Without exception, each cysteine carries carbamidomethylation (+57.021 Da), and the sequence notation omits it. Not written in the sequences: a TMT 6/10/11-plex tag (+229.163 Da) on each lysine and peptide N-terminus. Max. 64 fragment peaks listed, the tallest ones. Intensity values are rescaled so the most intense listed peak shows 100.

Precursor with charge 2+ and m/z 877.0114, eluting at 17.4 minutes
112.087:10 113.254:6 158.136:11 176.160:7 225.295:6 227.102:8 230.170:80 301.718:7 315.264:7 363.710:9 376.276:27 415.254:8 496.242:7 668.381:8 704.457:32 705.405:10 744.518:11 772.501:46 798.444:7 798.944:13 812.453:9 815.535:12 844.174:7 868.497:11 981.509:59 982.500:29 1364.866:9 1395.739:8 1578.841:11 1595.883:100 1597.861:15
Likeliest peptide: NAKPSEYEK
Probability correct: 95%
Mods: only the fixed ones
Elemental formula: C70[13C]12H132N15[15N]3O23
Calculated monoisotopic mass: 1752.0026 Da
Error: +3.2 ppm
Explained intensity: 44%
Cleavages seen: 5 of 8
Protein: Myosin-binding protein C, slow-type (MYBPC1, Q00872)
Neutral mass: 1752.008 Da
Order taken from the database: P4-E6, Y7-E8
Ion assignments: 376.276 = y1+; 668.381 = y3+; 981.509 = y6+; 705.405 = y8++; 415.254 = b2+; 772.501 = b3+; 744.518 = a3+; 868.497 = prec-NH3++; 230.170 = whole tag

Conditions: Species of origin: Homo sapiens. Synovial tissue lysed in SDT buffer (SDS, Tris, DTT), trypsin digestion, TMT labelling, high pH reversed-phase fractionation into fractions, LC-MS/MS on Q Exactive. Sample details: run type: fraction series; material: synovial tissue; mixed groups: rheumatoid arthritis pools and osteoarthritis pools; extract: high pH reversed-phase peptide fraction. Protease for the digest: trypsin. Acquisition details: instrument Q Exactive, fragmentation HCD.